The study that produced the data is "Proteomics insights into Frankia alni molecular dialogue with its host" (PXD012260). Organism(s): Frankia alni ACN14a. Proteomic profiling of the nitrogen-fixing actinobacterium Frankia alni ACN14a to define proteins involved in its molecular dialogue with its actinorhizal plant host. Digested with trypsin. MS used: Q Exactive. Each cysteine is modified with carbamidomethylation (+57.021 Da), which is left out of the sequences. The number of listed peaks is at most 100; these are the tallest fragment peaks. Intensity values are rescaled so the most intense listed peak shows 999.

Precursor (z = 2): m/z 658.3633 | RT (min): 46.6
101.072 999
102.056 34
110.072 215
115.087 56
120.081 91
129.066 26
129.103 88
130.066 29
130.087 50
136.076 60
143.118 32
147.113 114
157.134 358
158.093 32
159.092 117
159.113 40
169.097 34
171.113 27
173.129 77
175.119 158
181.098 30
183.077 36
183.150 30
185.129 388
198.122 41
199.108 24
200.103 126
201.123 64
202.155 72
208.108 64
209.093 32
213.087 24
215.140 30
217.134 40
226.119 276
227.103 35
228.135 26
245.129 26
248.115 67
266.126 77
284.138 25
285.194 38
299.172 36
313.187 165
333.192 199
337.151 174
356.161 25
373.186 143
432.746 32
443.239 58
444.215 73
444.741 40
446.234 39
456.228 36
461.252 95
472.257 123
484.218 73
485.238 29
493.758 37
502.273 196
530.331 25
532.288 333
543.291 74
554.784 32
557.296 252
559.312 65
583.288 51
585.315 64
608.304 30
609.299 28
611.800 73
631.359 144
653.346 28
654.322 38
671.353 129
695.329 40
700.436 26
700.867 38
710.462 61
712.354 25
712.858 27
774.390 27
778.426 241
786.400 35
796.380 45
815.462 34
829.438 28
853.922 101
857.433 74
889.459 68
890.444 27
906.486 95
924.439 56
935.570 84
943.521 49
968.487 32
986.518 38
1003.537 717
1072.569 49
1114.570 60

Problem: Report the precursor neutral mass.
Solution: Subtract 1.00728 from the m/z and multiply the result by 2: 1314.712 Da.

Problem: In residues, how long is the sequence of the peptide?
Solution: A total of 11 residues.

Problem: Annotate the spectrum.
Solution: 147.11 -> y1, 333.19 -> y2, 461.25 -> y3, 532.29 -> y4, 631.36 -> y5, 778.43 -> y6, 906.49 -> y7, 1003.54 -> y8, 502.27 -> y8(2+), 185.13 -> b2, 313.19 -> b3, 129.10 -> y1-H2O, 130.09 -> y1-NH3, 443.24 -> y3-H2O, 889.46 -> y7-NH3, 986.52 -> y8-NH3, 493.76 -> y8-NH3(2+), 1114.57 -> y9-NH3, 157.13 -> a2, 285.19 -> a3, 299.17 -> internal-VAQ, 373.19 -> internal-PQF, 472.26 -> internal-PQFV, 543.29 -> internal-PQFVA, 671.35 -> internal-PQFVAQ, 101.07 -> immonium Q, 120.08 -> immonium F, 159.09 -> immonium W

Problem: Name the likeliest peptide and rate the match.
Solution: LAQPQFVAQWK
Certainty: confident, 99%
Likely co-fragmented peptide: RLEVVLPAGLGATSTSSASR, 3+, precursor 658.03. Ions: 175.12 -> y1, 608.30 -> y6, 695.33 -> y7, 710.46 -> b6, 796.38 -> y8, 924.44 -> y10, 935.57 -> b9